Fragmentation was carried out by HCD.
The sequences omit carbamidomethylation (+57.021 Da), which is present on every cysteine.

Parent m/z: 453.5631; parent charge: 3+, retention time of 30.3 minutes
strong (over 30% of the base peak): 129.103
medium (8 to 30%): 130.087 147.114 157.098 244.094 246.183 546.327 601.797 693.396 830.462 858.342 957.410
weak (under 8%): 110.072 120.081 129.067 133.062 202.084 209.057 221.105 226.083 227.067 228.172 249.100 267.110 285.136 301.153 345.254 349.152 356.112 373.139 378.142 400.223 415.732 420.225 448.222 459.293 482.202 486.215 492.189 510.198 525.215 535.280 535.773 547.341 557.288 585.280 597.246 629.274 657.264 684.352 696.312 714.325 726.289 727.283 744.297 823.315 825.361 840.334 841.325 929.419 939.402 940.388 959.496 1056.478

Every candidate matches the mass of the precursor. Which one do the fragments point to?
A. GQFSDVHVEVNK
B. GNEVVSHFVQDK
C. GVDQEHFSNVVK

Answer: C
Count the b and y ions that match: 1 for A, 2 for B and 11 for C.

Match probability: 99%
Assigned peaks: 110.072 H immonium | 120.081 F immonium | 129.103 a2 | 130.087 y1-NH3 | 147.114 y1 | 157.098 b2 | 202.084 SN internal | 228.172 y2-H2O | 244.094 DQ internal | 246.183 y2 | 249.100 EH-H2O internal | 267.110 EH internal | 285.136 HF internal | 301.153 SNV internal | 345.254 y3 | 349.152 FSN internal | 373.139 DQE internal | 400.223 SNVV internal | 415.732 y7^2+ | 448.222 FSNV internal | 459.293 y4 | 486.215 HFSN internal | 510.198 DQEH internal | 535.280 y9-H2O^2+ | 535.773 y9-NH3^2+ | 546.327 y5 | 601.797 y10^2+ | 693.396 y6 | 830.462 y7 | 959.496 y8